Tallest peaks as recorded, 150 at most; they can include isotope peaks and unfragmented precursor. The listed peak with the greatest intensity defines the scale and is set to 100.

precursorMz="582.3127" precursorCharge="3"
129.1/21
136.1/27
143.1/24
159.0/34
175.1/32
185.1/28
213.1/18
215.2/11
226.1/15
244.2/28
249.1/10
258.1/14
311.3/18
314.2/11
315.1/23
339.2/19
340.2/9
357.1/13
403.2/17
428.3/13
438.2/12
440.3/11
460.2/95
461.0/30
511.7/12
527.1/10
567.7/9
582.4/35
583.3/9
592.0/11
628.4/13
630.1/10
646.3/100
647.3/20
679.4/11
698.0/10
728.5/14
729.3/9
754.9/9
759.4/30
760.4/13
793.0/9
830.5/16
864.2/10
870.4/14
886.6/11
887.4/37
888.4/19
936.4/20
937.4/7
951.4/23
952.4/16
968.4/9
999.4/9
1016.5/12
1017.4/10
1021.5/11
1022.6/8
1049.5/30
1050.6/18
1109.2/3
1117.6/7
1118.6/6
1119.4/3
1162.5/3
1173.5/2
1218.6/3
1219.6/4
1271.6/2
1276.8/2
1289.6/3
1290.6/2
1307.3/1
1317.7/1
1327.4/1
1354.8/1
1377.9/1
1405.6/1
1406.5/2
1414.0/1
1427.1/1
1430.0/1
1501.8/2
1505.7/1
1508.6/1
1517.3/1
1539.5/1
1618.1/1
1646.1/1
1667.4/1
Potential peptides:
1. AATIVATTEGALWGLDR | secure
PTMs: none | Calculated mass: 1743.9155 Da | Precursor mass error: +0.4 ppm | Share of listed intensity explained: 54% | Bond coverage: 15 of 16 | Protein's organism: Xenopus laevis
Assignments: 175.1 -> y1, 403.2 -> y3, 460.2 -> y4, 646.3 -> y5, 759.4 -> y6, 830.5 -> y7, 887.4 -> y8, 1016.5 -> y9, 1117.6 -> y10, 1218.6 -> y11, 1289.6 -> y12, 1501.8 -> y14, 143.1 -> b2, 244.2 -> b3, 357.1 -> b4, 628.4 -> b7, 728.5 -> b15^2, 870.4 -> y8-NH3, 793.0 -> y15-H2O^2, 226.1 -> b3-H2O, 339.2 -> b4-H2O, 438.2 -> b5-H2O, 428.3 -> a5, 159.0 -> W immonium, 461.0 -> y4 M+1, 647.3 -> y5 M+1, 760.4 -> y6 M+1, 888.4 -> y8 M+1, 1017.4 -> y9 M+1, 1290.6 -> y12 M+1

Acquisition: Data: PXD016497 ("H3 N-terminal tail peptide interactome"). Source organism: Xenopus laevis. Sample conditions: material: egg extract; extract: biotinylated H3.3 N-terminal tail peptide pull-down, streptavidin beads. The digestion used trypsin. Instrument used: Orbitrap Fusion. Fragmentation used: HCD. Expect fragment mass errors of up to 0.5 m/z.